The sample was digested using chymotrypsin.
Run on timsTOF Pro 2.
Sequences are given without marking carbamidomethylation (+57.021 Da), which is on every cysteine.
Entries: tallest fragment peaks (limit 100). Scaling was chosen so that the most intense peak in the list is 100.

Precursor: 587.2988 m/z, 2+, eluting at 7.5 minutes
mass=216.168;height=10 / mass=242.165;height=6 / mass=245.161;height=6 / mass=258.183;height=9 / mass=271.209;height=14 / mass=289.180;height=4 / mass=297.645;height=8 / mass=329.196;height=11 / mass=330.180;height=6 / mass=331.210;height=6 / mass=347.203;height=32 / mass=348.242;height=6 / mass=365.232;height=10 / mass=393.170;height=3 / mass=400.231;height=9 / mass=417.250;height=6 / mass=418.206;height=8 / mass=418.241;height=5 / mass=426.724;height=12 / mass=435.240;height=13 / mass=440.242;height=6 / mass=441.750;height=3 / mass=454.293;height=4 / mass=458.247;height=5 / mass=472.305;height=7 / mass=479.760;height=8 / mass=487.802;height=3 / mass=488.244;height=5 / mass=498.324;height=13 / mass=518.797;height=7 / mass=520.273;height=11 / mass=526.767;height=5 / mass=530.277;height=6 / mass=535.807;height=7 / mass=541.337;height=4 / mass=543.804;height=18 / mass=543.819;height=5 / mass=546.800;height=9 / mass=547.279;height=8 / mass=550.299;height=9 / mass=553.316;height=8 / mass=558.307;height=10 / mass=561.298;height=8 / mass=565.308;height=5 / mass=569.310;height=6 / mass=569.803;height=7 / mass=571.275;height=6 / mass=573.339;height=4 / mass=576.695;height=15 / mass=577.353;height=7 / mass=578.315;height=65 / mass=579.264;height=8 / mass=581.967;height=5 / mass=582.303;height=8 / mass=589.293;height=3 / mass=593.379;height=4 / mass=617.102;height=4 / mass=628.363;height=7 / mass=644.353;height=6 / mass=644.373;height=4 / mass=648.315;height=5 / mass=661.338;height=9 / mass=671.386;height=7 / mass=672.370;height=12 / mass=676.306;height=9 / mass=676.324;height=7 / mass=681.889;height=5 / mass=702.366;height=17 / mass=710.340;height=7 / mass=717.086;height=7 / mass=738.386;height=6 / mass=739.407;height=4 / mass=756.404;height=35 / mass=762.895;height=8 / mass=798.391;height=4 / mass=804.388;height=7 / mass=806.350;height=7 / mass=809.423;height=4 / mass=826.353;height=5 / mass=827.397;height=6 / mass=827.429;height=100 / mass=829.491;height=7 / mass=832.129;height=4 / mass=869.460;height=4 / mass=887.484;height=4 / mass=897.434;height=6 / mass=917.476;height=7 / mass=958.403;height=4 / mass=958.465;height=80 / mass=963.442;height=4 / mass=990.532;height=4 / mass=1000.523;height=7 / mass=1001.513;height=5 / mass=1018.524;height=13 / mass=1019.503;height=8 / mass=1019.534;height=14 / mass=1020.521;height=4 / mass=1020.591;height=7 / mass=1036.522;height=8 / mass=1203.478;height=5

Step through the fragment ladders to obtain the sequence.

Precursor m/z 587.2988, charge 2+, neutral mass 1172.583 Da.

y ions in order from the C-terminus, measured from water plus a proton (19.018):
y? 756.404: +737.386 = a gap, not read here
y? 827.429: +71.025 = A
y? 958.465: +131.036 = M
From the last y ion to the intact peptide (MH+): 215.13 = a gap consistent with K + S

Beginning at a proton (1.007), read the b ions from the N-terminus:
b? 418.206: +417.199 = a gap, not read here
b? 676.306: +258.100 = a gap consistent with E + E
b? 804.388: +128.082 = K
b? 917.476: +113.088 = L/I
b? 1018.524: +101.048 = T
The gap from the last b ion to the whole peptide (MH+, less water) is 137.06, which corresponds to H

Reading, N- to C-terminus: [215.13 Da]MA[258.100 Da]KLTH (unresolved stretches are given as masses). L stands for leucine or isoleucine, which have the same mass.

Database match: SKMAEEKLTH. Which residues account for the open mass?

SK accounts for the 215.13 gap (calc. 215.127).
EE accounts for the 258.100 gap (calc. 258.085).
Its calculated mass is 1172.586 Da, and the precursor gives 1172.583.

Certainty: very high, 99%
Ions assigned: 418.206 -> b4, 676.306 -> b6, 738.386 -> y6-H2O, 756.404 -> y6, 804.388 -> b7, 809.423 -> y7-H2O, 827.429 -> y7, 917.476 -> b8, 958.465 -> y8, 990.532 -> a9, 1000.523 -> b9-H2O, 1001.513 -> b9-NH3, 1018.524 -> b9, 1019.534 -> b9 isotope, 1020.521 -> b9 2nd isotope